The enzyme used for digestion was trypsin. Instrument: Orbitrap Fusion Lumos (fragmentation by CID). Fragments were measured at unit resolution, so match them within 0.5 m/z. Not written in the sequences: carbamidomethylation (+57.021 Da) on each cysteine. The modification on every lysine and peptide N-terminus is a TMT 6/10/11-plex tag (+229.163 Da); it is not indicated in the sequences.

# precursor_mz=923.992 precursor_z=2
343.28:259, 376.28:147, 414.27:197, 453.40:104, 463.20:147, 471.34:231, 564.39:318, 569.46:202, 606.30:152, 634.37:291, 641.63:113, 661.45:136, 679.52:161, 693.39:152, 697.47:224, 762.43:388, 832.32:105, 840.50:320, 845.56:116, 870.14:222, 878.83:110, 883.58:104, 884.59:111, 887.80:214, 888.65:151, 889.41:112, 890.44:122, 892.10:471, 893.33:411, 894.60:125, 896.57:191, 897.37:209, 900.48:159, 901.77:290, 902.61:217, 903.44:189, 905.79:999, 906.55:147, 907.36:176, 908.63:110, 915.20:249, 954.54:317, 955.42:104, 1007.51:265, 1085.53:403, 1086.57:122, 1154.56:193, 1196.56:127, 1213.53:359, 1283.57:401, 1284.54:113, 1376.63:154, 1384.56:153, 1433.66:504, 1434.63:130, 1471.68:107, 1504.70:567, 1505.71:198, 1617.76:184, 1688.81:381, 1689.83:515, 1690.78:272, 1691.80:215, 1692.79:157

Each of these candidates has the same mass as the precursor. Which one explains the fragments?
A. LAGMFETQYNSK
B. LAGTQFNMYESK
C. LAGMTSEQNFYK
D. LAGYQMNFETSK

The answer is LAGYQMNFETSK, option D.

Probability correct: 99%
What each peak is: 376.28 = y1 | 463.20 = y2 | 564.39 = y3 | 693.39 = y4 | 840.50 = y5 | 954.54 = y6 | 1085.53 = y7 | 1213.53 = y8 | 1376.63 = y9 | 1433.66 = y10 | 1504.70 = y11 | 343.28 = b1 | 414.27 = b2 | 471.34 = b3 | 634.37 = b4 | 762.43 = b5 | 1007.51 = b7 | 1154.56 = b8 | 1283.57 = b9 | 1384.56 = b10 | 1471.68 = b11 | 1196.56 = y8-NH3 | 453.40 = b3-H2O | 606.30 = a4 | 915.20 = parent-H2O^2+ | 955.42 = y6 13C | 1086.57 = y7 13C | 1284.54 = b9 13C | 1434.63 = y10 13C | 1505.71 = y11 13C